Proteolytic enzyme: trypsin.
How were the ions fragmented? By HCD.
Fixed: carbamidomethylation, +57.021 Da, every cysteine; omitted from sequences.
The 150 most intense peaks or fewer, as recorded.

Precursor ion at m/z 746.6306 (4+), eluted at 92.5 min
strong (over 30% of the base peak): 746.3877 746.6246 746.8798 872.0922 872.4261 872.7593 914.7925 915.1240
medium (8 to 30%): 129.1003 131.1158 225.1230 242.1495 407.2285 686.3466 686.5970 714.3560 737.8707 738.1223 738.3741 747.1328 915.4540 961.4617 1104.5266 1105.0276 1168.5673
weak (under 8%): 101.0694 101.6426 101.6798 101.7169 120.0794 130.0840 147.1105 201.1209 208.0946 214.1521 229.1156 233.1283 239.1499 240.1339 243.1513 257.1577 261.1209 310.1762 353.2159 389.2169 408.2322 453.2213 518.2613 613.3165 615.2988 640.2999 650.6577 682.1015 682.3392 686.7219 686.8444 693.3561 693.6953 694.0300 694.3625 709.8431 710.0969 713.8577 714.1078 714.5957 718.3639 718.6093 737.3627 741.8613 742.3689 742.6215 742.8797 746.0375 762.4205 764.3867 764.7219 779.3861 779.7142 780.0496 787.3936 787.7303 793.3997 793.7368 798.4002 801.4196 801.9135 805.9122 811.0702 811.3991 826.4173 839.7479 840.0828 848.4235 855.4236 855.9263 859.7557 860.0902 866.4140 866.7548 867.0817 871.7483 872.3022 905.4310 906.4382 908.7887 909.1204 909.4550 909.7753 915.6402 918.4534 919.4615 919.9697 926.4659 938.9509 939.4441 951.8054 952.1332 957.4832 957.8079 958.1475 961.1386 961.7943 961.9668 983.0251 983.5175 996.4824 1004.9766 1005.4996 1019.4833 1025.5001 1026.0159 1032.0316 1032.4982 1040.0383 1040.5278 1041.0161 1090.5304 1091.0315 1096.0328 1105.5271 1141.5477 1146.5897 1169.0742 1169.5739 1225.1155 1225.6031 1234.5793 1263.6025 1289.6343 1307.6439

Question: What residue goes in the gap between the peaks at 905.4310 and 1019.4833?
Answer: Delta = 114.0523; match: asparagine (N) (residue mass 114.0429).

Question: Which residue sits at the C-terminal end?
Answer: Lysine, symbol K.

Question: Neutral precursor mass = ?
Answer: In daltons, 2982.493, from (m/z − 1.00728) × 4.

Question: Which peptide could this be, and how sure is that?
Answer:
1. LQKPNAAIRDCDRAIEINPDSAQPYK (0.99)

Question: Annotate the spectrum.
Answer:
101.0694	imm(Q)
130.0840	y1-NH3+
147.1105	y1+
214.1521	a2+
225.1230	b2-NH3+
233.1283	int(PY-CO)
242.1495	b2+
243.1513	b2+ isotope
261.1209	int(PY)
310.1762	y2+
353.2159	b3-NH3+
389.2169	y3-H2O+
407.2285	y3+
408.2322	y3+ isotope
453.2213	y8++
518.2613	y4-NH3+
686.3466	y24++++
686.5970	y24++++ isotope
686.8444	y24++++ 2nd isotope
693.3561	y6+
694.3625	y6+ isotope
714.3560	y13-H2O++
718.3639	y25++++
718.6093	y25++++ isotope
742.3689	precursor-NH3++++
742.6215	precursor-NH3++++ isotope
764.3867	b20+++
764.7219	b20+++ isotope
793.3997	b21+++
793.7368	b21+++ isotope
801.4196	y14++
839.7479	y22+++
840.0828	y22+++ isotope
859.7557	b23+++
860.0902	b23+++ isotope
872.0922	y23+++
872.4261	y23+++ isotope
872.7593	y23+++ 2nd isotope
905.4310	y8+
906.4382	y8+ isotope
914.7925	y24+++
915.1240	y24+++ isotope
915.4540	y24+++ 2nd isotope
926.4659	b16++
938.9509	y16++
939.4441	y16++ isotope
957.4832	y25+++
983.0251	b17++
1019.4833	y9+
1040.0383	b18++
1225.1155	b22++
1307.6439	y23++